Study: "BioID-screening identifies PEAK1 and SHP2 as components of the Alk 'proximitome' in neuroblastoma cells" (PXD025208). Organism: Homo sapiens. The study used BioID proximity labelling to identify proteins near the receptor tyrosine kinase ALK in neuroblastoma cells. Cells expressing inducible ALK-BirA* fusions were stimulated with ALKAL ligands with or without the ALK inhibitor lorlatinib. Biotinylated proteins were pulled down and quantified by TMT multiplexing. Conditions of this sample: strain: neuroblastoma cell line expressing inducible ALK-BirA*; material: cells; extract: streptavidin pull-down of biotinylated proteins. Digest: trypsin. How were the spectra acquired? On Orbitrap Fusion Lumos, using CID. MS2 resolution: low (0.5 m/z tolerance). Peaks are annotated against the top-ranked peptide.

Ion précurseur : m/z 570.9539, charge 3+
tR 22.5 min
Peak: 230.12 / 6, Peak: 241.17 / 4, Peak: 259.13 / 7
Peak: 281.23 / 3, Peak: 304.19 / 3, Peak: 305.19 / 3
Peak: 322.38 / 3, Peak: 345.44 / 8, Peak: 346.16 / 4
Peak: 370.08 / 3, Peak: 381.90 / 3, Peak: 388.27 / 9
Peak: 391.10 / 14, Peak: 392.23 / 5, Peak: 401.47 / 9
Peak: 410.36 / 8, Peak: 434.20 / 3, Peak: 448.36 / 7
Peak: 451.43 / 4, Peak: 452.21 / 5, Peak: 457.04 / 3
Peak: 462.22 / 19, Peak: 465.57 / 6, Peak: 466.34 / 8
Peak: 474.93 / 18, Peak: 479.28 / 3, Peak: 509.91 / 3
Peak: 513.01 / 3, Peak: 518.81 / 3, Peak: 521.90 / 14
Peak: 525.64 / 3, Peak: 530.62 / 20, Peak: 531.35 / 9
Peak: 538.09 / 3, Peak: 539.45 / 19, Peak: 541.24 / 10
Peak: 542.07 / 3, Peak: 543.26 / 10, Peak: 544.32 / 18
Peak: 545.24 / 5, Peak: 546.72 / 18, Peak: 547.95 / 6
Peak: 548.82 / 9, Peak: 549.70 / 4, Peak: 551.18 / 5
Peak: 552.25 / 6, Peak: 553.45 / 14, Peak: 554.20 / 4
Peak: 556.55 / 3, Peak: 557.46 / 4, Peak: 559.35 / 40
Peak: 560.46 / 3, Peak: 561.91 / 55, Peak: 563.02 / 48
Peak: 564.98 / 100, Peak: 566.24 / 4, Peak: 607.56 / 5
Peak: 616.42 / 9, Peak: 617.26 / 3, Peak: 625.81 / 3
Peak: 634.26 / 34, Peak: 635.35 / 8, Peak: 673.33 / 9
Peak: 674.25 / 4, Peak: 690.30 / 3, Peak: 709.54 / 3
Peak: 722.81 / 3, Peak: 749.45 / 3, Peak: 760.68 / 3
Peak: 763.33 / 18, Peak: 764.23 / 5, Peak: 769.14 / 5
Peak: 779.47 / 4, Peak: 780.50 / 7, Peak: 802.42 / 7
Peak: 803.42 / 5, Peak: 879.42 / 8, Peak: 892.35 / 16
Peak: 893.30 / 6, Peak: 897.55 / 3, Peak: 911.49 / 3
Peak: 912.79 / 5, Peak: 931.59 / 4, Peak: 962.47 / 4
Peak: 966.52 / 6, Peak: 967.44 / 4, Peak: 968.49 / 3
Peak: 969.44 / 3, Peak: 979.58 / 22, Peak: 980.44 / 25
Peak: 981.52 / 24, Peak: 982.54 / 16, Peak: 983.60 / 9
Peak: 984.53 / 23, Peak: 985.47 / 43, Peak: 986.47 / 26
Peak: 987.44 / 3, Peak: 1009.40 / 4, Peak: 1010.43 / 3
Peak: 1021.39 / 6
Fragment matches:
y2 304.19
y3 391.10
y4 462.22
b5(2+) 474.93
b6(2+) 539.45
b2-18 543.26
b2-17 544.32
prec-18(3+) 564.98
b8-18(2+) 616.42
y6 634.26
y6 iso1 635.35
b3-17 673.33
b3-17 iso1 674.25
b3 690.30
y7 763.33
y7 iso1 764.23
b4-17 802.42
y8 892.35
y8 iso1 893.30
y9 1021.39
What it could be:
- QK[TMTpro]EEEEATASER, 0.99
Modifications: a TMTpro tag on K2; Precursor mass error: +0.4 ppm; Explained intensity: 32%; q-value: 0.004; Species: Homo sapiens; Stretches of unproven order: Q1-E3, A7-T8, E11-R12